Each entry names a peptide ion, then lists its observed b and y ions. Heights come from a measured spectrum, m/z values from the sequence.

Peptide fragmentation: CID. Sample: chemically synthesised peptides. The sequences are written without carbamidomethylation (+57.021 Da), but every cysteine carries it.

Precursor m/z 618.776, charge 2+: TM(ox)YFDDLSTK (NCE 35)
248.160:2% [y2],249.090:17% [b2],282.155:1% [y5++],335.193:5% [y3],412.154:10% [b3],413.203:2% [y7++],448.277:8% [y4],494.735:1% [y8++]
559.222:4% [b4],563.304:7% [y5],568.252:9% [y9++],674.249:3% [b5],678.330:15% [y6],789.276:5% [b6],825.399:34% [y7],902.360:2% [b7]
988.462:100% [y8],989.392:42% [b8],1090.440:1% [b9],1135.498:1% [y9]

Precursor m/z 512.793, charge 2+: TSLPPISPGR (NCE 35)
175.119:1% [y1],189.087:1% [b2],232.140:1% [y2],265.158:1% [y5++],302.171:2% [b3],313.685:1% [y6++],329.193:2% [y3],362.211:100% [y7++]
399.224:2% [b4],416.225:4% [y4],418.753:15% [y8++],462.269:1% [y9++],496.277:2% [b5],529.309:1% [y5],609.361:3% [b6],626.362:5% [y6]
696.393:2% [b7],723.415:26% [y7],793.445:1% [b8],836.499:2% [y8],850.467:1% [b9],923.531:1% [y9]

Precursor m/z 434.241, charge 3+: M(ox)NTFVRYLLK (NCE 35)
147.113:12% [y1],187.144:2% [y3++],260.197:13% [y2],262.086:24% [b2],346.726:62% [y5++],363.133:7% [b3],373.281:13% [y3],383.189:17% [b6++]
396.261:51% [y6++],464.721:5% [b7++],469.795:46% [y7++],510.202:5% [b4],520.319:88% [y8++],521.263:81% [b8++],536.344:23% [y4],577.340:100% [y9++]
577.805:100% [b9++],609.270:2% [b5],692.445:2% [y5],765.371:1% [b6],791.514:1% [y6],928.435:1% [b7],938.582:1% [y7],1041.519:2% [b8]

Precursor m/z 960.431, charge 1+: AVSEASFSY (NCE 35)
269.113:1% [y2],387.187:46% [b4],416.182:4% [y3],458.225:30% [b5],503.214:6% [y4],545.257:36% [b6],574.251:16% [y5],692.325:100% [b7]
703.293:15% [y6],779.357:100% [b8],790.325:46% [y7],889.394:2% [y8]

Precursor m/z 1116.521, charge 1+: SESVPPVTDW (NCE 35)
320.124:1% [y2],421.172:1% [y3],500.235:1% [b5],520.240:1% [y4],597.288:1% [b6],617.293:2% [y5],696.356:7% [b7],714.346:100% [y6]
797.404:5% [b8],813.414:4% [y7],900.446:2% [y8],912.431:4% [b9]

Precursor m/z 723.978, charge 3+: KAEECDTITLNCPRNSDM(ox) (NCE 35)
281.080:6% [y2],329.182:7% [b3],367.145:1% [b6++],368.112:13% [y3],368.158:13% [y6++],417.669:3% [b7++],448.173:15% [y7++],458.225:7% [b4]
474.211:8% [b8++],482.155:4% [y4],505.195:18% [y8++],524.734:17% [b9++],561.737:16% [y9++],581.276:15% [b10++],612.261:30% [y10++],618.255:11% [b5]
638.256:36% [y5],638.298:36% [b11++],668.803:19% [y11++],718.313:6% [b12++],733.282:5% [b6],735.309:87% [y6],834.330:12% [b7],844.890:24% [b14++]
895.340:39% [y7],901.912:26% [b15++],921.377:9% [y15++],945.428:32% [b16++],947.414:41% [b8],985.898:6% [y16++],1002.941:100% [b17++],1009.383:49% [y8]
1021.417:12% [y17++],1048.462:23% [b9],1122.467:6% [y9],1161.546:13% [b10],1223.514:6% [y10],1275.589:7% [b11],1435.619:5% [b12]

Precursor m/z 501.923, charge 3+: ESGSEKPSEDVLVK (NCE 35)
147.113:1% [y1],217.082:1% [b2],229.670:1% [y4++],246.181:2% [y2],274.103:1% [b3],287.184:1% [y5++],309.640:1% [b6++],351.705:2% [y6++]
358.167:1% [b7++],359.265:4% [y3],361.135:1% [b4],395.221:1% [y7++],401.682:1% [b8++],443.748:6% [y8++],458.334:2% [y4],466.204:1% [b9++]
490.178:100% [b5],507.795:12% [y9++],523.717:1% [b10++],572.316:14% [y10++],573.251:9% [b11++],573.361:9% [y5],615.832:5% [y11++],618.273:1% [b6]
629.794:1% [b12++],644.343:6% [y12++],679.328:1% [b13++],687.859:1% [y13++],702.403:3% [y6],715.326:1% [b7],789.435:2% [y7],802.358:1% [b8]
886.488:2% [y8],1046.427:1% [b10],1143.626:1% [y10]

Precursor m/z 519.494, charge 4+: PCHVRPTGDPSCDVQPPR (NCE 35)
175.119:2% [y1],185.116:5% [y3++],198.078:3% [b3++],217.445:1% [b5+++],249.145:5% [y4++],258.091:1% [b2],272.172:4% [y2],283.478:1% [b7+++]
298.679:3% [y5++],302.485:1% [b8+++],325.663:2% [b5++],356.193:2% [y6++],369.224:65% [y3],373.178:2% [b10+++],374.190:1% [b6++],395.150:1% [b3]
402.189:12% [b11+++],436.208:9% [y7++],453.224:7% [b8++],455.533:5% [b12+++],479.724:5% [y8++],493.875:51% [b13+++],494.218:51% [b4],497.283:73% [y4]
510.738:68% [b9++],526.898:30% [b14+++],527.919:7% [y14+++],528.251:1% [y9++],559.264:4% [b10++],560.942:3% [y15+++],585.764:1% [y10++],596.352:9% [y5]
602.780:23% [b11++],614.275:3% [y11++],634.286:7% [b17+++],650.319:4% [b5],659.972:3% [y17+++],682.795:17% [b12++],711.378:8% [y6],713.325:7% [y13++]
740.309:100% [b13++],791.376:7% [y14++],840.910:1% [y15++],848.420:1% [b7],871.409:2% [y7],909.439:1% [y16++],950.925:1% [b17++],1020.468:1% [b9]
1055.494:1% [y9]

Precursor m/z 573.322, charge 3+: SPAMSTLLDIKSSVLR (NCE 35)
175.119:2% [y1],185.092:5% [b2],194.139:1% [y3++],237.655:1% [y4++],256.129:12% [b3],281.171:1% [y5++],288.203:1% [y2],345.219:4% [y6++]
387.170:10% [b4],387.271:10% [y3],401.761:32% [y7++],459.274:8% [y8++],474.202:5% [b5],474.303:5% [y4],515.816:6% [y9++],561.336:31% [y5]
579.315:1% [b11++],622.831:16% [b12++],622.882:16% [y11++],666.347:78% [b13++],666.398:78% [y12++],688.333:7% [b7],689.430:8% [y6],715.882:2% [b14++]
731.919:61% [y13++],767.437:100% [y14++],772.424:1% [b15++],801.417:1% [b8],802.515:5% [y7],815.963:2% [y15++],916.444:11% [b9],917.541:7% [y8]
1029.529:2% [b10],1030.625:1% [y9],1143.710:1% [y10]

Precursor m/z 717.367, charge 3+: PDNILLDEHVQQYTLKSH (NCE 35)
213.087:3% [b2],243.109:3% [y2],293.171:1% [y5++],327.130:13% [b3],371.204:3% [y3],440.214:10% [b4],484.288:3% [y4],502.762:1% [y8++]
524.259:4% [b9++],552.296:2% [y9++],553.298:9% [b5],573.793:1% [b10++],585.336:5% [y5],620.825:7% [y10++],637.822:3% [b11++],666.382:6% [b6]
685.347:29% [y11++],701.852:3% [b12++],742.860:24% [y12++],748.399:5% [y6],781.409:8% [b7],783.383:3% [b13++],799.402:52% [y13++],833.907:2% [b14++]
855.944:100% [y14++],876.457:3% [y7],890.449:2% [b15++],910.452:1% [b8],912.486:15% [y15++],954.497:2% [b16++],969.508:35% [y16++],998.013:8% [b17++]
1004.516:5% [y8],1027.021:18% [y17++],1047.510:2% [b9],1103.584:3% [y9],1146.579:2% [b10],1240.643:1% [y10],1274.638:1% [b11],1369.686:1% [y11]
1402.696:1% [b12],1484.713:1% [y12],1565.759:1% [b13],1597.797:1% [y13],1666.807:1% [b14],1779.891:1% [b15],1823.965:1% [y15]

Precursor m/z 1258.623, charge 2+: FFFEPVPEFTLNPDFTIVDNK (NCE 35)
376.183:2% [y3],442.213:2% [b3],475.251:5% [y4],571.255:7% [b4],588.335:4% [y5],638.333:2% [y11++],668.308:2% [b5],689.383:4% [y6]
762.391:1% [y13++],767.376:27% [b6],836.451:6% [y7],864.429:1% [b7],875.438:17% [y15++],924.973:2% [y16++],951.478:3% [y8],973.499:28% [y17++]
993.472:5% [b8],1038.020:7% [y18++],1048.531:46% [y9],1111.554:6% [y19++],1140.540:8% [b9],1162.574:23% [y10],1185.089:1% [y20++],1241.588:9% [b10]
1275.658:6% [y11],1354.672:10% [b11],1376.706:12% [y12],1468.715:25% [b12],1523.774:10% [y13],1565.767:1% [b13],1652.817:3% [y14],1680.794:3% [b14]
1749.869:100% [y15],1827.863:5% [b15],1848.938:2% [y16],1928.911:3% [b16],1945.991:20% [y17]

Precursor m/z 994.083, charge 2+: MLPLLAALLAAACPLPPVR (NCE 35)
371.240:1% [y3],468.293:52% [y4],526.289:1% [y10++],568.353:1% [b5],581.377:1% [y5],639.374:1% [y12++],639.390:1% [b6],678.430:43% [y6]
710.411:2% [y14++],710.427:2% [b7],823.495:9% [y16++],823.511:9% [b8],838.460:100% [y7],872.021:3% [y17++],909.497:29% [y8],928.563:3% [y18++]
936.595:14% [b9],980.535:22% [y9],1007.632:17% [b10],1051.572:15% [y10],1078.669:29% [b11],1149.706:85% [b12],1164.656:5% [y11],1277.740:2% [y12]
1309.737:31% [b13],1348.777:2% [y13],1419.814:1% [y14],1519.874:29% [b15],1532.898:1% [y15],1713.979:1% [b17],1743.035:1% [y17],1813.048:4% [b18]

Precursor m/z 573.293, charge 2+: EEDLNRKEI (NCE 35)
259.092:2% [b2],261.145:3% [y2],273.174:1% [y4++],330.195:4% [y5++],374.119:4% [b3],379.177:3% [b6++],386.737:26% [y6++],389.239:5% [y3]
443.225:3% [b7++],444.251:34% [y7++],487.203:1% [b4],507.746:100% [b8++],508.772:24% [y8++],545.341:7% [y4],601.246:1% [b5],659.383:14% [y5]
757.348:11% [b6],772.468:14% [y6],885.442:55% [b7],887.495:16% [y7],1014.485:3% [b8],1016.537:1% [y8]

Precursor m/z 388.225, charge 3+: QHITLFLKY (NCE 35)
182.081:4% [y1],190.108:1% [b3++],212.134:5% [y3++],240.632:8% [b4++],266.125:1% [b2],285.668:100% [y4++],297.174:14% [b5++],310.176:8% [y2]
342.210:22% [y5++],370.708:38% [b6++],379.209:4% [b3],392.734:1% [y6++],423.260:56% [y3],427.250:4% [b7++],449.276:1% [y7++],480.257:22% [b4]
491.298:6% [b8++],517.805:1% [y8++],570.329:74% [y4],593.341:38% [b5],683.413:6% [y5],740.409:2% [b6],784.460:1% [y6],853.493:1% [b7]
897.544:1% [y7]